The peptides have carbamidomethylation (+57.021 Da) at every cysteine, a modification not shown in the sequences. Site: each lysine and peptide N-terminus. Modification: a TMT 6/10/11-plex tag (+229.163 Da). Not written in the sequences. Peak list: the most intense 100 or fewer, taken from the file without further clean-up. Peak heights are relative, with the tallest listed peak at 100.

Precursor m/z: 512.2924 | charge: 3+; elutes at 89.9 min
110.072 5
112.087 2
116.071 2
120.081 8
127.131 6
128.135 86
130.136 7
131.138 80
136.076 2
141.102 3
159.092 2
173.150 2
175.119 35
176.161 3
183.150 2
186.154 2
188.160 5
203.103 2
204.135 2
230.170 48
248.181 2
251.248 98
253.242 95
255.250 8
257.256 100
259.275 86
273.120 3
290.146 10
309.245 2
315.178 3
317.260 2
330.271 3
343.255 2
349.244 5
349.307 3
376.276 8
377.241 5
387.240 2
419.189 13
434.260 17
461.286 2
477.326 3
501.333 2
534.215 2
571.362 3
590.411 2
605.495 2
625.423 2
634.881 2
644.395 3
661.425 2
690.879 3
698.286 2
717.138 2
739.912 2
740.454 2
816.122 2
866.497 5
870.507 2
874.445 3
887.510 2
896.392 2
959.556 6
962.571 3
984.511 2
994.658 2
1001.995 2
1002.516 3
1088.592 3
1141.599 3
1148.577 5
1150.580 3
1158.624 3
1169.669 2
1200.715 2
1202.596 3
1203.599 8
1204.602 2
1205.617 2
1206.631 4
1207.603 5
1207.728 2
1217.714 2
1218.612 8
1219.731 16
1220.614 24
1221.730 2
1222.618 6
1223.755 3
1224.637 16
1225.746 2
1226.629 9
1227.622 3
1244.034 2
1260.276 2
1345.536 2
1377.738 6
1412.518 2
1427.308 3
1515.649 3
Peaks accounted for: reporter ion = 128.135, reporter ion = 131.138, whole tag = 230.170, y1 = 175.119, b2 = 434.260, y3 = 419.189, y2 = 290.146, immonium F = 120.081, reporter ion = 130.136, reporter ion = 127.131, b1 = 377.241, a1 = 349.244, y2-NH3 = 273.120, y5-NH3 = 874.445, b4 = 644.395, y8-NH3 = 1141.599, y8 = 1158.624, y4 = 534.215, immonium R-NH3 = 112.087, b5^2 = 501.333
Assignment: FGPLKDEDR
Probability: 90%
Modifications: only the fixed ones; Formula: C63[13C]8H113N15[15N]2O20; Error: -0.2 ppm; Intensity explained: 34%; Cleavages seen: 7 of 8; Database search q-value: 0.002; From protein: NADH dehydrogenase [ubiquinone] flavoprotein 1, mitochondrial (MGAL_10B050832, A0A8B6BFI3); Protein's organism: Mytilus galloprovincialis; Stretches of unproven order: P3-L4

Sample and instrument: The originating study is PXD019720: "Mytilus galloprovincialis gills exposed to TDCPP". Origin (species): Mytilus galloprovincialis. Sample conditions: run type: fraction series; material: gills; mixed conditions: control, solvent control (acetone) and TDCPP 10 µg/L at 7 and 28 days; extract: high pH reversed-phase peptide fraction; fraction: fraction 5. Protein digestion was performed with trypsin. Data acquired on LTQ Orbitrap Elite.